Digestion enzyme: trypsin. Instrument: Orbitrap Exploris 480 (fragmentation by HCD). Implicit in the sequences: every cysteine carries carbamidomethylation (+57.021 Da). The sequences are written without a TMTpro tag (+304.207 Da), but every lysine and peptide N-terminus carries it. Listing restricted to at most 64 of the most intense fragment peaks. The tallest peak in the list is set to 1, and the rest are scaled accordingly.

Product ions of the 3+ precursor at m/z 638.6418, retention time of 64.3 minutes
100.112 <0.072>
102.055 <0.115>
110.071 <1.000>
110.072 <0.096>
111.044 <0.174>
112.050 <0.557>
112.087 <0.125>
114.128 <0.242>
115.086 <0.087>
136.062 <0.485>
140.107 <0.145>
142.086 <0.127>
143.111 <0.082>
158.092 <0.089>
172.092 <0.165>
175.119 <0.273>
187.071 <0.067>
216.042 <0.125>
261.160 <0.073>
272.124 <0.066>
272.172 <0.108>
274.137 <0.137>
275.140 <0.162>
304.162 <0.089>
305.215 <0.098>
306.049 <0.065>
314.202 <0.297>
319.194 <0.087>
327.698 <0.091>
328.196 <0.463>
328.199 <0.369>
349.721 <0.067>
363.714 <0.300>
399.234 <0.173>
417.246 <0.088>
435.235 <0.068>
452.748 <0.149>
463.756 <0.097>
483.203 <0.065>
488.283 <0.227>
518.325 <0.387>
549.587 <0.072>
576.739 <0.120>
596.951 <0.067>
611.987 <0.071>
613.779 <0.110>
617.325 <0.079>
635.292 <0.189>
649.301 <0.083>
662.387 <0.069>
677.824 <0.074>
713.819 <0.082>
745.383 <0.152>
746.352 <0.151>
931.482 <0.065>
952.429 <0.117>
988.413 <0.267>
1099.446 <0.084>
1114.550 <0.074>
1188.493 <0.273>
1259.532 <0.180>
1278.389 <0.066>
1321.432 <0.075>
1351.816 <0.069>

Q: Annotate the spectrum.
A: y1 at 175.119; y2 at 304.162; y3 at 417.246; y4 at 488.283; y5 at 617.325; y7 at 745.383; y8 at 988.413; y10 at 1188.493; y11 at 1259.532; b3 at 518.325; b4^2 at 328.196; b5^2 at 363.714; b6^2 at 399.234; b7^2 at 463.756; b9^2 at 613.779; b10^2 at 649.301; b11^2 at 713.819; y1-NH3 at 158.092; y9-H2O at 1099.446; b4-H2O^2 at 319.194; internal AAE at 272.124; E immonium at 102.055; H immonium at 110.071; R-NH3 immonium at 112.087; Y(ph) immonium at 216.042; whole tag at 305.215

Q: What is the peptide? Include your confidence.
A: VGGHAAEY[+79.9663]GAEALER (99%)

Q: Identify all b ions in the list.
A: b3, b4, b5, b6, b7, b9, b10 and b11.

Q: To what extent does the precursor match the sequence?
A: Since the calculated m/z is 638.6408, the error works out to +1.6 ppm.

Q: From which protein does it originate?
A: Hemoglobin subunit alpha (HBA, P01966, Bos taurus), residues 18 to 32.

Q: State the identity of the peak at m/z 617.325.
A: The peak at m/z 617.325 belongs to y5, i.e. the last 5 residues (EALER), charge 1+.